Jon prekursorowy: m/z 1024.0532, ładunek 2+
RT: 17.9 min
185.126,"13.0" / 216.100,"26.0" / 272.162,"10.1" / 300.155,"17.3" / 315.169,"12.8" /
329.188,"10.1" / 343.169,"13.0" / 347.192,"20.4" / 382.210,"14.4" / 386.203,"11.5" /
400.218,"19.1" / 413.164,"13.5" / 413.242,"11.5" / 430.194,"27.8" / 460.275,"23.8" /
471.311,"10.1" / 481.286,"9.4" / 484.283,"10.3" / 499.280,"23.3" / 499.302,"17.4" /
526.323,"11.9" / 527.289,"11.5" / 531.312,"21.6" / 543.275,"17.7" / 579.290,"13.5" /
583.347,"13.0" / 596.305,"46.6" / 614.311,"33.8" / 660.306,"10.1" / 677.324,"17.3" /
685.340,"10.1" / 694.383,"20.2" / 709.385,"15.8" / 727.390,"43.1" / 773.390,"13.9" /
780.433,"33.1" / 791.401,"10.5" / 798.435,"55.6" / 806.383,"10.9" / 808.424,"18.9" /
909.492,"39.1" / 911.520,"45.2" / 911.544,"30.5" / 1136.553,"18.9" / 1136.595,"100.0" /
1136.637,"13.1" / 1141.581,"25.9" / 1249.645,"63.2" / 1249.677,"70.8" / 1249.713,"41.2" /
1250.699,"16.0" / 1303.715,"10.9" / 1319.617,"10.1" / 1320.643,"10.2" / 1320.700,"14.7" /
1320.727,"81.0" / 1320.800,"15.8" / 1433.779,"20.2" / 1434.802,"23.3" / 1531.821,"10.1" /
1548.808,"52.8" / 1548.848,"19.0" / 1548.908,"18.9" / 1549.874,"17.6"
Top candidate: ALSQVDLALINTNYALEAK (99%)
Modifications: none | Molecular formula: C91H151N23O30 | Cleavages seen: 13 of 18 | Measured neutral mass: 2046.092 Da | Stretches of unproven order: A1-L2, I10-T12, E17-K19
Assigned peaks: 185.126 b2; 272.162 b3; 300.155 internal DLA; 329.188 y3-H2O; 347.192 y3; 382.210 b4-H2O; 400.218 b4; 430.194 internal SQVD; 460.275 y4; 481.286 b5-H2O; 499.280 b5; 531.312 y5; 596.305 b6-H2O; 614.311 b6; 694.383 y6; 709.385 b7-H2O; 727.390 b7; 780.433 b8-H2O; 791.401 y7-NH3; 798.435 b8; 808.424 y7; 911.520 b9; 1136.595 y10; 1249.677 y11; 1303.715 y12-NH3; 1320.727 y12; 1433.779 y13; 1531.821 y14-NH3; 1548.808 y14

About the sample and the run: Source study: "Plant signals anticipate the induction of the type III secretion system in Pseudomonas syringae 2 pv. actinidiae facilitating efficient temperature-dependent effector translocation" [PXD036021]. The material is from Pseudomonas syringae. The enzyme used for digestion was trypsin. The measurements were made on TripleTOF 5600.